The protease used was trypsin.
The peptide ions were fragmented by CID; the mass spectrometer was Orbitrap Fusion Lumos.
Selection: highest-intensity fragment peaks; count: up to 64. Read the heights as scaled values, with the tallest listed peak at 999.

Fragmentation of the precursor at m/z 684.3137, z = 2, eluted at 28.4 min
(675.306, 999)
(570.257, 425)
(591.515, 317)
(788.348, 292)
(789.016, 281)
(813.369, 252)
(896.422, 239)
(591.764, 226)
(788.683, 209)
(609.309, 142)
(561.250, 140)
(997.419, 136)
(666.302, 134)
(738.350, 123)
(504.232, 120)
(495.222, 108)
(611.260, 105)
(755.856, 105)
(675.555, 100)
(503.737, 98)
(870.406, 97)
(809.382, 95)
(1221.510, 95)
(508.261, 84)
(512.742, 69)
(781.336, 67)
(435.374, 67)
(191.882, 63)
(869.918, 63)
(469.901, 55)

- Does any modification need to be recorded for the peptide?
  No, none to report.

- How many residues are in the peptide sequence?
  A total of 12 residues.

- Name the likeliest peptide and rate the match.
  LDDQSAETHSHK (99%)

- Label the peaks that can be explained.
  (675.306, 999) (p-H2O++)
(570.257, 425) (y10++)
(591.515, 317) (unassigned)
(788.348, 292) (unassigned)
(789.016, 281) (unassigned)
(813.369, 252) (unassigned)
(896.422, 239) (y8+)
(591.764, 226) (unassigned)
(788.683, 209) (unassigned)
(609.309, 142) (y5+)
(561.250, 140) (y10-H2O++)
(997.419, 136) (b9+)
(666.302, 134) (unassigned)
(738.350, 123) (y6+)
(504.232, 120) (y9-NH3++)
(495.222, 108) (unassigned)
(611.260, 105) (b11++)
(755.856, 105) (unassigned)
(675.555, 100) (unassigned)
(503.737, 98) (y9-H2O++)
(870.406, 97) (unassigned)
(809.382, 95) (y7+)
(1221.510, 95) (b11+)
(508.261, 84) (y4+)
(512.742, 69) (y9++)
(781.336, 67) (unassigned)
(435.374, 67) (unassigned)
(191.882, 63) (unassigned)
(869.918, 63) (unassigned)
(469.901, 55) (unassigned)

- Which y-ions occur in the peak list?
  y4, y5, y6, y7, y8, y9 and y10.

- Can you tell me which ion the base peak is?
  The peak at m/z 675.306 comes from p-H2O++, that is, the whole peptide after loss of water.

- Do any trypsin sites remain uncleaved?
  No missed sites.